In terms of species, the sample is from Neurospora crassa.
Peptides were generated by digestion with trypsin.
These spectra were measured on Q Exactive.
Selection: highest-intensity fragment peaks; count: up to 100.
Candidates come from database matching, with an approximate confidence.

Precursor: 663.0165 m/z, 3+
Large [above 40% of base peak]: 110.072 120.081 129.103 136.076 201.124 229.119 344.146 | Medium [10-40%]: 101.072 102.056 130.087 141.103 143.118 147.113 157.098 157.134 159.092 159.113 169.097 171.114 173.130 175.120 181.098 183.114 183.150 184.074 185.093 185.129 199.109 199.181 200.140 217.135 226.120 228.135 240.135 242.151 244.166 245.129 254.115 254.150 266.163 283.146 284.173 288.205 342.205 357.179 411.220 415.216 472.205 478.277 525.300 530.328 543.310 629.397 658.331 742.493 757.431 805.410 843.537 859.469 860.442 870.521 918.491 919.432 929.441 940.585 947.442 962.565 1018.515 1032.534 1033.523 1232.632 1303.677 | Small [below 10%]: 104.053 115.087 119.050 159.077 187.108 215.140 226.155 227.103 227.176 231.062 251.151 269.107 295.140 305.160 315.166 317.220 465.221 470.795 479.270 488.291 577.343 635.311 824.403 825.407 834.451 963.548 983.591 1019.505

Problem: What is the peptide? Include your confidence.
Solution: {"IDDLQVASLNLFDKMHK": "very high"}

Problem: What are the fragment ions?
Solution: 101.07 Q immonium, 104.05 M immonium, 110.07 H immonium, 120.08 F immonium, 129.10 y1-H2O, 130.09 y1-NH3, 147.11 y1, 201.12 a2, 229.12 b2, 266.16 y2-H2O, 284.17 y2, 315.17 internal SLN, 344.15 b3, 357.18 internal DLQ, 415.22 y3, 472.21 internal DDLQ, 488.29 internal LNLF, 525.30 y4-H2O, 543.31 y4, 658.33 y5, 805.41 y6, 825.41 b8-NH3, 918.49 y7, 1032.53 y8, 1303.68 y11